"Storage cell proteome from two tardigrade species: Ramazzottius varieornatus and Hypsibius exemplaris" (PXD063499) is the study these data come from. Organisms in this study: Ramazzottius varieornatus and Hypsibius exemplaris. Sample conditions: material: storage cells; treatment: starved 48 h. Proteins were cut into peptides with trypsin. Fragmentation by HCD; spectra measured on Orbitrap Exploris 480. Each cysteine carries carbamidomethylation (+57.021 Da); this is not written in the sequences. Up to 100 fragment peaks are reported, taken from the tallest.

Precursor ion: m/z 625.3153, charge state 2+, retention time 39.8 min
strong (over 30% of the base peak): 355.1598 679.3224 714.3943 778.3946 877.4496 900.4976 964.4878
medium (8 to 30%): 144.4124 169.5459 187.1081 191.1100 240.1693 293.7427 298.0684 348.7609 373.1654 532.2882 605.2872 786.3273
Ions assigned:
778.3946 y7
964.4878 y9
877.4496 y8
714.3943 y7-CH4SO
679.3224 y6
355.1598 b4-H2O
900.4976 y9-CH4SO
532.2882 y5
373.1654 b4
187.1081 internal-VS
Proposed sequence: ADVSVVM(+15.99)GQATR - 0.90
Molecular formula: C50H88N16O19S; Theoretical neutral mass: 1248.6132 Da; Share of listed intensity explained: 73%; Bond coverage: 5 of 11; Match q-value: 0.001; Protein: SUEL-type lectin domain-containing protein (BV898_00311, A0A1W0XFQ9); Order not shown by the fragments: A1-V3, G8-R12